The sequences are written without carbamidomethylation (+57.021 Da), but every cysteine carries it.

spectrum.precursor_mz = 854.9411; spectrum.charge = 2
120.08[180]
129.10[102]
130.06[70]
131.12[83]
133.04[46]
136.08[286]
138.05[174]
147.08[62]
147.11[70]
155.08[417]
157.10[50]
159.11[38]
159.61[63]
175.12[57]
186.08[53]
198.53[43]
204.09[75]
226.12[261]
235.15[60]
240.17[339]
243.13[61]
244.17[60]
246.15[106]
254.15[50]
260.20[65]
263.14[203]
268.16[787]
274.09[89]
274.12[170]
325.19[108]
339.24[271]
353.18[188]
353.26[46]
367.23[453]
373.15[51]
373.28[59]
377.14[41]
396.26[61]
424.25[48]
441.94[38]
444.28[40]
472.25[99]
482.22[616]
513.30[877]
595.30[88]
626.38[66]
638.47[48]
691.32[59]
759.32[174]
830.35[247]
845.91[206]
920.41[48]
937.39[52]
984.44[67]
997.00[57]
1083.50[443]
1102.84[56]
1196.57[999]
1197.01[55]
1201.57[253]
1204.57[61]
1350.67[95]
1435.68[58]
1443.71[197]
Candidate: KEGEEADAPGVIPGIVGA
P(correct): 0.90
Other contenders: nothing close
Modifications: none | Formula: C74H121N19O27 | Theoretical neutral mass: 1707.8679 Da | Matched intensity: 46% | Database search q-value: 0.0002 | From protein: CD99 antigen (CD99, P14209) | Residues: 116-133
What each peak is:
ion	m/z
y2+	147.08
y3+	246.15
y6+	513.30
y7+	626.38
b7+	759.32
b8+	830.35
b10+	984.44
b11+	1083.50
b12+	1196.57
b14+	1350.67
internal-APG	226.12
internal-PGV	254.15
internal-IPG	268.16
internal-APGV	325.19
internal-PGVI	367.23
internal-PGIVG	424.25

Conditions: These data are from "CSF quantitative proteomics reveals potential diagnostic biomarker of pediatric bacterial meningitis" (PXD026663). The origin of the sample is Homo sapiens. Proteolysis was carried out with trypsin. The experiment used Q Exactive as its mass spectrometer. Processing: isotope clusters collapsed and converted to charge 1; other peaks left as measured.